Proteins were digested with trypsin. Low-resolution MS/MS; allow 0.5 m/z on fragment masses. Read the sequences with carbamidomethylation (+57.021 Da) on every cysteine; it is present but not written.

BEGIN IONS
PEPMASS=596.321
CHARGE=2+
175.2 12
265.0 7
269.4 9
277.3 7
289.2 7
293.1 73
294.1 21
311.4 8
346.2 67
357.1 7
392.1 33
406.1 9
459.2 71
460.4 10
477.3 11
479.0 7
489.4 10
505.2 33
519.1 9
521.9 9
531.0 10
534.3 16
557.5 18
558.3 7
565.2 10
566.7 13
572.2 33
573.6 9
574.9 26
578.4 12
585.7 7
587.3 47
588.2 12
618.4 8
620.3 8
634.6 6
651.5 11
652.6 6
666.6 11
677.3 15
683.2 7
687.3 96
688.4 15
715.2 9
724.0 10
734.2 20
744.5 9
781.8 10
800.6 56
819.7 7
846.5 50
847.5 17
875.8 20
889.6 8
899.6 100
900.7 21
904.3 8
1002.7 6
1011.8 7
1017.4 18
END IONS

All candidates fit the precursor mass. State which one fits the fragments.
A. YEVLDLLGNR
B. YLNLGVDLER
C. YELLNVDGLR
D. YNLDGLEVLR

Best fit: A
How many b and y ions does each candidate match? 14 for A, 4 for B, 9 for C and 3 for D.

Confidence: near certain, 99%
Marked peaks: 175.2 y1, 289.2 y2, 346.2 y3, 459.2 y4, 572.2 y5, 687.3 y6, 800.6 y7, 899.6 y8, 293.1 b2, 392.1 b3, 505.2 b4, 620.3 b5, 846.5 b7, 1017.4 b9, 265.0 a2, 477.3 a4, 587.3 precursor-H2O²⁺, 460.4 y4 M+1, 688.4 y6 M+1, 847.5 b7 M+1, 900.7 y8 M+1